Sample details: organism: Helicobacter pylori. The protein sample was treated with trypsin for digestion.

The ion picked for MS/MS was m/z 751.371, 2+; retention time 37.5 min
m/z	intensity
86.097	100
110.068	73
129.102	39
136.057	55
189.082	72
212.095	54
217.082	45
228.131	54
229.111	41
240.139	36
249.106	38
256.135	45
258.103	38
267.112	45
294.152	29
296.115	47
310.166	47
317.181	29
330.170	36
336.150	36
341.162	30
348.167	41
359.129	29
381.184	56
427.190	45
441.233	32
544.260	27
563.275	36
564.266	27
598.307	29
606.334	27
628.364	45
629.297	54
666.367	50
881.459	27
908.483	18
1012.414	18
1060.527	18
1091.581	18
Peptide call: DTLNLNTTTFSM[+15.9949]K (confidence 90%)
Modified residues: oxidation on M12
Theoretical neutral mass: 1500.7130 Da
Share of listed intensity explained: 27%
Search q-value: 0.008
From protein: Isoleucine--tRNA ligase (ileS, P56456)
Position in protein: 6-18
Taxon: Helicobacter pylori
Order not shown by the fragments: D1-T2, N4-T8, T9-F10, M12-K13
What each peak is: 294.152 is y2, 381.184 is y3, 629.297 is y5, 217.082 is b2, 330.170 is b3, 129.102 is y1-H2O, 317.181 is y3-CH4SO, 427.190 is b4-NH3, 86.097 is immonium L/I